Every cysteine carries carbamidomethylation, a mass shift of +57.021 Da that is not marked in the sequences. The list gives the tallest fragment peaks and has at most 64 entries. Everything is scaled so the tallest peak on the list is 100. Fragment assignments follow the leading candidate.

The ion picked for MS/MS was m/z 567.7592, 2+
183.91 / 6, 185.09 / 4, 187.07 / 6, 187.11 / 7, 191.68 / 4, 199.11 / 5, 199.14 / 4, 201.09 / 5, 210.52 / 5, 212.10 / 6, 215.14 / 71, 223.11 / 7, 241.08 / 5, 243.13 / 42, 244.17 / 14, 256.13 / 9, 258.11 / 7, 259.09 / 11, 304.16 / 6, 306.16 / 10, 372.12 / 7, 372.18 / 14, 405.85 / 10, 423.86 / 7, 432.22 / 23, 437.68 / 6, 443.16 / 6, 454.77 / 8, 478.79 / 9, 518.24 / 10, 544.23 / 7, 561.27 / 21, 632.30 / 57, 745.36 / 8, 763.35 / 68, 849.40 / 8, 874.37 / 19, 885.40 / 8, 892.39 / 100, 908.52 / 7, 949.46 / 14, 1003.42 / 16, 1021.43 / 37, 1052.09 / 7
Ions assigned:
- y2, 304.16
- y3, 432.22
- y4, 561.27
- y5, 632.30
- y6, 763.35
- y7, 892.39
- y8, 1021.43
- b2, 243.13
- b3, 372.18
- y4-NH3, 544.23
- y7-H2O, 874.37
- y8-H2O, 1003.42
- a2, 215.14
- internal AE, 201.09
- internal EE-H2O, 241.08
- internal EQ, 258.11
- internal EE, 259.09
Match: IEEMAEQER - 99%
Mods: none; Formula: C45H75N13O19S; Theoretical neutral mass: 1133.5023 Da; Cleavages seen: 7 of 8

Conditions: The sample was taken from Homo sapiens. The sample: strain: HEK293 stably expressing dCas9BAP and BirA; material: crosslinked chromatin; treatment: PSE guide RNA (G6); time: 24 h after guide transfection; extract: streptavidin pull-down of biotinylated dCas9. Proteins were digested with trypsin. MS/MS on Q Exactive, fragmentation by HCD.